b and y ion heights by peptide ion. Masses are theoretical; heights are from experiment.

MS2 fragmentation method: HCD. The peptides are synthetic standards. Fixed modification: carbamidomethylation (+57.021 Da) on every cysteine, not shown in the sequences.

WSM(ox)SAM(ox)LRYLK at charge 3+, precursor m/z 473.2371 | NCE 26
147.113|12 y1
260.197|5 y2
274.119|7 b2
346.726|1 y5(2+)
420.244|2 y6(2+)
423.260|2 y3
455.763|6 y7(2+)
499.279|28 y8(2+)
572.796|42 y9(2+)
579.361|1 y4
579.757|1 b9(2+)
616.312|100 y10(2+)
636.299|12 b10(2+)
692.445|2 y5
839.481|2 y6
997.550|4 y8

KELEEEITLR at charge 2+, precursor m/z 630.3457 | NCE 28
175.119|15 y1
258.145|14 b2
288.203|5 y2
371.229|15 b3
389.251|13 y3
500.271|10 b4
502.335|13 y4
566.298|2 y9(2+)
629.314|4 b5
631.377|22 y5
758.357|5 b6
760.420|40 y6
871.441|7 b7
889.463|48 y7
972.488|4 b8
1002.547|100 y8
1085.573|2 b9
1131.589|74 y9

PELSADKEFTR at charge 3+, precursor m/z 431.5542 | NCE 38
175.119|97 y1
227.103|73 b2
276.167|28 y2
340.187|18 b3
340.690|16 y5(2+)
398.203|12 y6(2+)
423.235|91 y3
427.219|5 b4
433.722|10 y7(2+)
477.238|29 y8(2+)
552.278|100 y4
680.373|56 y5
795.400|30 y6
866.437|14 y7
953.469|37 y8

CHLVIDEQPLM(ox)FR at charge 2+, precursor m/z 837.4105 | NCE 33
175.119|7 y1
298.097|100 b2
322.187|3 y2
411.181|72 b3
469.223|1 y3
510.249|25 b4
623.333|5 b5
679.360|9 y5
738.360|3 b6
757.395|1 y12(2+)
807.418|5 y6
867.403|1 b7
936.461|9 y7
995.461|4 b8
1051.488|14 y8
1164.572|18 y9
1263.640|16 y10
1376.724|9 y11

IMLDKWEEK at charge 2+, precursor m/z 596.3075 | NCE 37
147.113|40 y1
245.132|69 b2
276.155|36 y2
358.216|3 b3
405.198|23 y3
417.703|8 y6(2+)
473.243|5 b4
474.245|20 y7(2+)
539.766|30 y8(2+)
591.277|74 y4
719.372|49 y5
787.417|4 b6
834.399|72 y6
916.460|3 b7
947.483|100 y7
1078.524|39 y8

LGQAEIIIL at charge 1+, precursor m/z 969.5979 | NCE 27
299.171|12 b3
370.208|8 b4
499.251|42 b5
612.335|90 b6
725.419|100 b7
838.503|51 b8

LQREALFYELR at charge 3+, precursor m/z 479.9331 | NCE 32
175.119|16 y1
199.629|1 b3(2+)
242.150|2 b2
264.150|2 b4(2+)
288.203|51 y2
290.658|6 y4(2+)
299.669|6 b5(2+)
356.211|1 b6(2+)
364.192|4 y5(2+)
398.251|4 b3
417.246|45 y3
420.734|1 y6(2+)
429.745|1 b7(2+)
527.294|9 b4
580.309|100 y4
598.331|59 b5
598.825|10 y9(2+)
632.340|1 b10(2+)
662.854|21 y10(2+)
711.415|55 b6
727.377|60 y5
840.461|5 y6
858.483|14 b7
911.499|1 y7
1021.547|1 b8
1040.541|1 y8
1150.589|1 b9

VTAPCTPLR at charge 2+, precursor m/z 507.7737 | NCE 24
175.119|1 y1
201.123|17 b2
272.160|2 b3
288.203|1 y2
323.671|1 y5(2+)
372.197|100 y6(2+)
385.256|3 y3
407.716|58 y7(2+)
458.239|4 y8(2+)
486.303|4 y4
529.244|1 b5
630.292|1 b6
646.334|6 y5
743.387|80 y6
814.424|38 y7
915.472|10 y8

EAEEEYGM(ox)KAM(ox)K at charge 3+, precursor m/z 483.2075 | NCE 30
147.113|18 y1
201.087|26 b2
247.144|2 y4(2+)
294.148|15 y2
320.661|3 y5(2+)
330.130|2 b3
349.172|75 y6(2+)
365.185|17 y3
430.704|100 y7(2+)
493.280|18 y4
495.225|59 y8(2+)
559.746|59 y9(2+)
624.268|40 y10(2+)
640.316|6 y5
659.786|12 y11(2+)
697.337|46 y6
860.400|18 y7
989.443|8 y8

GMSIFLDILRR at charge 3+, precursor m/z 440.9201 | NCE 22
175.119|1 y1
189.069|7 b2
276.101|2 b3
279.198|2 y4(2+)
331.220|1 y2
336.711|1 y5(2+)
389.185|1 b4
393.253|3 y6(2+)
466.787|28 y7(2+)
523.329|12 y8(2+)
557.388|1 y4
566.846|100 y9(2+)
632.366|1 y10(2+)
672.415|1 y5

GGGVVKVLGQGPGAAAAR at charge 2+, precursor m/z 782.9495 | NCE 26
175.119|9 y1
246.156|5 y2
271.140|31 b4
317.193|6 y3
370.208|38 b5
388.230|8 y4
459.267|2 y5
498.303|13 b6
597.372|60 b7
598.349|42 y13(2+)
613.342|23 y7
647.883|24 y14(2+)
670.363|45 y8
710.456|59 b8
725.928|4 y16(2+)
767.477|14 b9
798.422|19 y9
855.443|100 y10
895.536|23 b10
952.557|9 b11
968.527|82 y11
1067.596|54 y12
1177.669|5 b14
1195.691|23 y13
1248.706|2 b15
1294.759|6 y14
1390.780|2 b17

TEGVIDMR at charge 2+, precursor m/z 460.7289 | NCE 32
175.119|12 y1
231.098|35 b2
288.119|20 b3
306.159|84 y2
387.187|2 b4
421.186|15 y3
534.270|26 y4
633.339|9 y5
690.360|100 y6
819.403|8 y7